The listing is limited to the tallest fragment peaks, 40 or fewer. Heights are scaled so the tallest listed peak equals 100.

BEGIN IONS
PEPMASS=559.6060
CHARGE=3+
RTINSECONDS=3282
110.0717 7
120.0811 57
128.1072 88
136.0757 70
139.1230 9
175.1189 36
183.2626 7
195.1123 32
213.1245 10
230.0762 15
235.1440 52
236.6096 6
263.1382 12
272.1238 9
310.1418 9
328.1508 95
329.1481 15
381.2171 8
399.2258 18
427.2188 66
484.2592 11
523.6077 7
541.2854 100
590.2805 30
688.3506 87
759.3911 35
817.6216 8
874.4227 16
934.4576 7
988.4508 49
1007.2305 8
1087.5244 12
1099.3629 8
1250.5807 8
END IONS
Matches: {"[+42.0106]-LGDVYVNDAFGTAHR": "highly likely"}
Mods: acetylation on the N-terminus
Calculated monoisotopic mass: 1675.7954 Da
Error: +0.4 ppm
Bond coverage: 11 of 14
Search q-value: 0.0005
Observed mass: 1675.796 Da
Ions assigned:
- 110.0717: immonium H
- 120.0811: immonium F
- 128.1072: a1
- 136.0757: immonium Y
- 175.1189: y1
- 195.1123: b2-18
- 213.1245: b2
- 230.0762: int ND
- 235.1440: int VY-28
- 263.1382: int VY
- 272.1238: int GDV
- 310.1418: b3-18
- 328.1508: b3
- 329.1481: int VND
- 399.2258: a4
- 427.2188: b4
- 484.2592: y4
- 541.2854: y5
- 590.2805: b5
- 688.3506: y6
- 759.3911: y7
- 874.4227: y8
- 988.4508: y9
- 1087.5244: y10
- 1250.5807: y11

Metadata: The sample was sourced from Homo sapiens. Sample details: run type: fraction series; material: kidney cortex biopsy, pooled; fraction: gel slice 15. Peptides were generated by digestion with trypsin. Acquisition instrument: Q Exactive HF.